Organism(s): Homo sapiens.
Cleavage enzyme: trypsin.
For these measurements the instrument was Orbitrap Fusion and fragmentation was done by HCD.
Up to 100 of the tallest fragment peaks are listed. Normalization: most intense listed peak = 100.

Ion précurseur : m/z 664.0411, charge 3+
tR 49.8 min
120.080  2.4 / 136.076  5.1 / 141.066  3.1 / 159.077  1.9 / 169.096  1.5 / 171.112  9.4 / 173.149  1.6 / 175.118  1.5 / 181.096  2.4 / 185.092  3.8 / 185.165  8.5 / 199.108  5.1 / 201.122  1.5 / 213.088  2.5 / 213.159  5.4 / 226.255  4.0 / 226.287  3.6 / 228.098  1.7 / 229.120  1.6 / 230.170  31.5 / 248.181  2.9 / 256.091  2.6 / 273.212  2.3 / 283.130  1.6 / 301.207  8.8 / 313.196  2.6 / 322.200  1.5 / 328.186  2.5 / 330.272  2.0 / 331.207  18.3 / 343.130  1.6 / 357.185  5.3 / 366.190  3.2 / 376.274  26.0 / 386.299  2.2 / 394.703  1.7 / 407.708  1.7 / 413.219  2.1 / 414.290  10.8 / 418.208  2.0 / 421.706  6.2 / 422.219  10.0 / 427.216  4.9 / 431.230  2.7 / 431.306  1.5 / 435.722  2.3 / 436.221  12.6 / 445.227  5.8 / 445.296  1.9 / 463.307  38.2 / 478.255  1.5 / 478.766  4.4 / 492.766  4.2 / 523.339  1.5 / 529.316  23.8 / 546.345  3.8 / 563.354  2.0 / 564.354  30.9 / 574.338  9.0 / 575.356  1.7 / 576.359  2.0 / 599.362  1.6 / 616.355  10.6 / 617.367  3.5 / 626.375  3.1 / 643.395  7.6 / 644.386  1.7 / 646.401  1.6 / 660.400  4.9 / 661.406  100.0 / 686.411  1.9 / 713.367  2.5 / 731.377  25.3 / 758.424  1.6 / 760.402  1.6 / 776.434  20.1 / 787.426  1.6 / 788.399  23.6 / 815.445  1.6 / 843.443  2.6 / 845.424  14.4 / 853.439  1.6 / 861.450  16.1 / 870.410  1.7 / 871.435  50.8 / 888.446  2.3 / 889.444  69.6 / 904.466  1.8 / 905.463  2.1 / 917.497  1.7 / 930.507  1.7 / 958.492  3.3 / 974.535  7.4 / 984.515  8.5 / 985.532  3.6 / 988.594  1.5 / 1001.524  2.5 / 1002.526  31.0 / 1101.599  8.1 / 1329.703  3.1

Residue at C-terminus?
It is lysine (K).

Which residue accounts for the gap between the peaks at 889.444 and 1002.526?
A difference of 113.082 is observed; it matches leucine or isoleucine (L/I), residue mass 113.084.

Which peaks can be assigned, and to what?
376.274 [y1 +K[TMT6plex]]; 463.307 [y2 +S]; 564.354 [y3 +T]; 661.406 [y4 +P]; 331.207 [y4^2]; 776.434 [y5 +D]; 988.594 [y7 +VL]; 301.207 [b1 +[TMT6plex]-A]; 414.290 [b2 +L]; 529.316 [b3 +D]; 616.355 [b4 +S]; 731.377 [b5 +D]; 788.399 [b6 +G]; 889.444 [b7 +T]; 1002.526 [b8 +L]; 1101.599 [b9 +V]; 1329.703 [b11 +LD]; 445.296 [y2-H2O]; 546.345 [y3-H2O]; 643.395 [y4-H2O]; 644.386 [y4-NH3]; 322.200 [y4-H2O^2]; 758.424 [y5-H2O]; 713.367 [b5-H2O]; 871.435 [b7-H2O]; 984.515 [b8-H2O]; 273.212 [a1]; 386.299 [a2]; 760.402 [a6]; 861.450 [a7]; 974.535 [a8]; 141.066 [int(GT-H2O)]; 159.077 [int(GT)]; 171.112 [int(PT-CO)]; 181.096 [int(PT-H2O)]; 185.092 [int(DP-CO)]; 185.165 [int(LV-CO)]; 199.108 [int(PT)]; 201.122 [int(LD-CO)]; 213.088 [int(DP)]; 213.159 [int(LV)]; 229.120 [int(LD)]; 328.186 [int(VLD)]; 427.216 [int(LDPT)]; 230.170 [tag ion]

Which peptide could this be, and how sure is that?
[TMT6plex]-ALDSDGTLVLDPTSK[TMT6plex], probability 99%

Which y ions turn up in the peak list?
y1, y2, y3, y4, y5 and y7.